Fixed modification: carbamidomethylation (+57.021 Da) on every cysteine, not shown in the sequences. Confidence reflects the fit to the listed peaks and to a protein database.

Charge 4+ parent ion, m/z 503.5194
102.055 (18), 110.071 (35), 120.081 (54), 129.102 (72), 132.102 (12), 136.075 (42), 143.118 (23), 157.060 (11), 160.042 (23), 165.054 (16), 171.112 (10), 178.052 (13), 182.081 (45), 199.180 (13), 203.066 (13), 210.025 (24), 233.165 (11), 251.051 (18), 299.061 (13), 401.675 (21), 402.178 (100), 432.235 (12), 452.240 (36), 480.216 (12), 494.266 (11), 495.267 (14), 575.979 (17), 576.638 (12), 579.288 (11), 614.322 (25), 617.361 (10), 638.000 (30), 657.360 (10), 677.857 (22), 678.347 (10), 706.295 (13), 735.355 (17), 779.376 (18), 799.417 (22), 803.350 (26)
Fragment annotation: y1 at 132.10; y5 at 617.36; y11 2+ at 677.86; y11 3+ at 452.24; y13 2+ at 799.42; y14 3+ at 575.98; y14 4+ at 432.24; y15 3+ at 614.32; y16 3+ at 638.00; b2 at 171.11; b6 at 657.36; a2 at 143.12; imm E at 102.06; imm H at 110.07
Call: VAN[+0.9840]KKDLRSDEHVRTEL [probable, 85%]; alternatively something else [outside chance, 15%]
Modified residues: deamidation on N3; Precursor error: -0.5 ppm; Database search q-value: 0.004; Source protein: Rho-related GTP-binding protein RhoB (RHOB, P62745); Location: 115-131; Organism: Homo sapiens; Stretches of unproven order: K5-D6, L7-H12, V13-E16

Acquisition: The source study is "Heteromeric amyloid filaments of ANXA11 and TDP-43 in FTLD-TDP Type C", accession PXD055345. The sample material stems from Homo sapiens. Conditions of this sample: material: prefrontal cortex, sarkosyl-insoluble filament extract; clinical group: FTLD-TDP type C; extract: sarkosyl-insoluble, chymotrypsin digest; fraction: 1. Proteolysis: chymotrypsin. These are HCD spectra acquired on Q Exactive Plus.